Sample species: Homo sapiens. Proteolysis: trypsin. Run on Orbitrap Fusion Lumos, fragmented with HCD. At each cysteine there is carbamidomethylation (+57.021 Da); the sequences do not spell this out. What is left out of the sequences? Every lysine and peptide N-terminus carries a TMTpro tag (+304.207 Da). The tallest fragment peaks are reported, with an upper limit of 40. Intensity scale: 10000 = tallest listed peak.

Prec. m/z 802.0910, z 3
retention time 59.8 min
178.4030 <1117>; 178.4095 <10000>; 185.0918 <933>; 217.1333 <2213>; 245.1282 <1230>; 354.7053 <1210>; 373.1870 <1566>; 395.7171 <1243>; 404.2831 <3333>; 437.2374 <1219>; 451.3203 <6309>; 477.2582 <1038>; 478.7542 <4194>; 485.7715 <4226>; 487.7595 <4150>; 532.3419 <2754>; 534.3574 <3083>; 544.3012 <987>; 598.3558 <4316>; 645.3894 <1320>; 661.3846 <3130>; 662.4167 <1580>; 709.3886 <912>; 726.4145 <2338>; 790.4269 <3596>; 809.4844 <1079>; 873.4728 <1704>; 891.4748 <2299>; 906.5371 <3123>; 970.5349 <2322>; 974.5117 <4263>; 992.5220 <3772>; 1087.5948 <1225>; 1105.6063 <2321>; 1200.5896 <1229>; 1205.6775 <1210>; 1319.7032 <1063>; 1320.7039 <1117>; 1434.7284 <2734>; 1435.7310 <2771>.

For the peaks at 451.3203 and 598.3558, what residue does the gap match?
The distance between the peaks is 147.0355, which fits the residue mass of methionine (M) with oxidation, 147.0354.

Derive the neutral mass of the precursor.
The expression (m/z − 1.00728) × 3 evaluates to 2403.251 Da.

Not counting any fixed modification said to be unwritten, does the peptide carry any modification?
Yes. To report: oxidation on M14.

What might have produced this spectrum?
VQEETTLVDDPFQM[Oxidation]K, near certain

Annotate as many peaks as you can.
mz,ion
217.1333,internal-PF-CO
245.1282,internal-PF
373.1870,internal-PFQ
404.2831,b1
451.3203,y1
477.2582,y5-NH3++
485.7715,y5++
532.3419,b2
534.3574,y2-CH4SO
598.3558,y2
661.3846,b3
662.4167,y3-CH4SO
709.3886,y3-NH3
726.4145,y3
790.4269,b4
809.4844,y4-CH4SO
891.4748,b5
906.5371,y5-CH4SO
970.5349,y5
974.5117,b6-H2O
992.5220,b6
1087.5948,b7-H2O
1105.6063,b7
1200.5896,y7
1319.7032,b9
1320.7039,b9 M+1
1434.7284,b10
1435.7310,b10 M+1

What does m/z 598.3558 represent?
m/z 598.3558 is identified as y2, representing the last 2 residues (MK), charge 1+.

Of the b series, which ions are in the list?
b1, b2, b3, b4, b5, b6, b7, b9 and b10.

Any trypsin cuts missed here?
No, none.

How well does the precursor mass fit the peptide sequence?
The deviation from the calculated m/z of 802.0902 is +1.0 ppm.